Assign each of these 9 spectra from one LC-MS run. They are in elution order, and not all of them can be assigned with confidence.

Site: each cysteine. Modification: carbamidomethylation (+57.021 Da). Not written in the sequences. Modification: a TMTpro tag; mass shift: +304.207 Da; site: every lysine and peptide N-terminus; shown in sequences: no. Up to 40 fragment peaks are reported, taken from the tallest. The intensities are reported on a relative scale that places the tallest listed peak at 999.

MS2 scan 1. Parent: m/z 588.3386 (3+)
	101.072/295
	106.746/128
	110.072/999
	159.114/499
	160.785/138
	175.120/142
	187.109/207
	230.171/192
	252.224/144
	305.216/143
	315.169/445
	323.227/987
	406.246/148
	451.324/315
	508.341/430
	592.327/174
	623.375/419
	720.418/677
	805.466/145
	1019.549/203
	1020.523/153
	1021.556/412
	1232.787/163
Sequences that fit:
#1 SVQVSTHPDGK (confidence 90%)
Bonds covered: 5 of 10
Protein match: Elongator complex protein 1 (Elp1, Q7TT37)
Location: 805-815
Order not fixed by the main ion series: S1-S5, T6-H7
Ion assignments: imm(Q) (101.072) | imm(H) (110.072) | cleaved tag (305.216) | int QVS (315.169) | y1+ (451.324) | y2+ (508.341) | y3+ (623.375) | y4+ (720.418) | b5+ (805.466)

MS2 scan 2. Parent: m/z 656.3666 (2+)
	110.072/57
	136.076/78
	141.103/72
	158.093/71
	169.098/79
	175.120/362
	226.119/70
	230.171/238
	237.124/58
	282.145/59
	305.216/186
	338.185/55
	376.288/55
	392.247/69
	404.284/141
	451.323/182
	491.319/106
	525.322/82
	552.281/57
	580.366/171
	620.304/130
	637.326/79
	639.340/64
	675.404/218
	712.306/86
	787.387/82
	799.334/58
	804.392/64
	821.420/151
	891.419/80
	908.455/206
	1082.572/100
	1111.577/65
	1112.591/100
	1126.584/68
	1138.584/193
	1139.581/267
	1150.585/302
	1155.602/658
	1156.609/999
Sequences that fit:
#1 VSPSPTTYR (confidence 80%)
#2 another sequence or form (confidence 20%)
Ion assignments: imm(Y) (136.076) | y1-NH3+ (158.093) | y1+ (175.120) | int PSP (282.145) | cleaved tag (305.216) | y2+ (338.185) | a1+ (376.288) | b1+ (404.284) | b2+ (491.319) | y5-NH3+ (620.304) | y5+ (637.326) | b4+ (675.404) | y7-NH3+ (804.392) | y7+ (821.420) | y8-NH3+ (891.419) | y8+ (908.455)

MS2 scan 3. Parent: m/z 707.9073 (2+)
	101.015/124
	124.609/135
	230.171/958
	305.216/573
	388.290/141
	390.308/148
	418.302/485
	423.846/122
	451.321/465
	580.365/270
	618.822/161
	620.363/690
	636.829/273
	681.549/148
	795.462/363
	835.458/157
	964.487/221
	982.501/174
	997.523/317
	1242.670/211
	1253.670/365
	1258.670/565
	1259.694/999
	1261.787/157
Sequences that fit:
#1 LSDSQEK (confidence 60%)
#2 another sequence or form (confidence 40%)
Ion assignments: cleaved tag (305.216) | a1+ (390.308) | b1+ (418.302) | y1+ (451.321) | y2+ (580.365) | b3+ (620.363) | y4+ (795.462) | b5+ (835.458) | b6+ (964.487) | y6+ (997.523)

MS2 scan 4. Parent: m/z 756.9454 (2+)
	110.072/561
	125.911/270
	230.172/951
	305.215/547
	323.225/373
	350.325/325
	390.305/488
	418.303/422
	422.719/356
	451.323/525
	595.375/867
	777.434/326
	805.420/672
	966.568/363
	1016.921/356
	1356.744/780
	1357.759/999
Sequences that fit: no reliable match

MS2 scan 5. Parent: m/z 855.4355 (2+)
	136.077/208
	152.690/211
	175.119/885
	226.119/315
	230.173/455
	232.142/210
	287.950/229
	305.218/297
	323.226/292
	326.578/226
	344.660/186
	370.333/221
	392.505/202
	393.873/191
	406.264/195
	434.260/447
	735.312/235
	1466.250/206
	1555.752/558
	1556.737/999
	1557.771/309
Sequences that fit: unknown

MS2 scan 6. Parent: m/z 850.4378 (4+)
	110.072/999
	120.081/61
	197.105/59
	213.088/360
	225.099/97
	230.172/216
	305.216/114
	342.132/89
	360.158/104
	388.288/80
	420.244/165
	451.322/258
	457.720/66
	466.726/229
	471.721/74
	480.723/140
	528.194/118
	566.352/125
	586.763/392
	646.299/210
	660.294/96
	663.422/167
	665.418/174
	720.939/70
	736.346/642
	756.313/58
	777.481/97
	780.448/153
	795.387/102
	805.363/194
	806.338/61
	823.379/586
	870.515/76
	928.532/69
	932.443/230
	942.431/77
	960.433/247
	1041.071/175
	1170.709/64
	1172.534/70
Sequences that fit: unassigned

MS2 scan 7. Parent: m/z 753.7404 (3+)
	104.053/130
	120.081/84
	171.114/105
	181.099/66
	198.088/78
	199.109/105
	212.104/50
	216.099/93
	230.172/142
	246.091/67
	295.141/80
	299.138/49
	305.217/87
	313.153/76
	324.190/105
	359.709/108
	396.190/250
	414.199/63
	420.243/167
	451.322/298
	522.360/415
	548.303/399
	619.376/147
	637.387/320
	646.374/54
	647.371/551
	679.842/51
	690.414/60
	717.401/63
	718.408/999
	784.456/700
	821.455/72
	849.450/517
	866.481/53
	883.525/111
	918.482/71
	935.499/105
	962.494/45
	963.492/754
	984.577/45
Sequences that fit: no confident match

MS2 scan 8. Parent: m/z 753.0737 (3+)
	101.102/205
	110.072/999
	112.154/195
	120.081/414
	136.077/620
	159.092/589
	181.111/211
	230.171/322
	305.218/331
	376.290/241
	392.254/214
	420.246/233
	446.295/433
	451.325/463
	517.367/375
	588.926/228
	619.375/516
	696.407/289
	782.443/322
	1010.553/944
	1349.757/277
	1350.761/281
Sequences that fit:
#1 VTNYLDWIHDNMK (confidence 80%)
#2 another sequence or form (confidence 20%)
Ion assignments: imm(H) (110.072) | imm(Y) (136.077) | imm(W) (159.092) | cleaved tag (305.218) | a1+ (376.290) | y1+ (451.325) | b3+ (619.375) | y3+ (696.407) | b4+ (782.443) | b6+ (1010.553)

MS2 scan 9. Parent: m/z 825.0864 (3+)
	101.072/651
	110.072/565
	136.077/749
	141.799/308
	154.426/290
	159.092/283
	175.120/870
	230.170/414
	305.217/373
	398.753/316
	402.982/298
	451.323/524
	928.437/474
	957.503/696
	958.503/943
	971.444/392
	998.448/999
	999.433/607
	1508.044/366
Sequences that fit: unidentified

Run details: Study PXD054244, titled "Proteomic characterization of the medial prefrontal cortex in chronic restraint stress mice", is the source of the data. Species: Mus musculus. Digestion: trypsin. Measured on Orbitrap Fusion Lumos.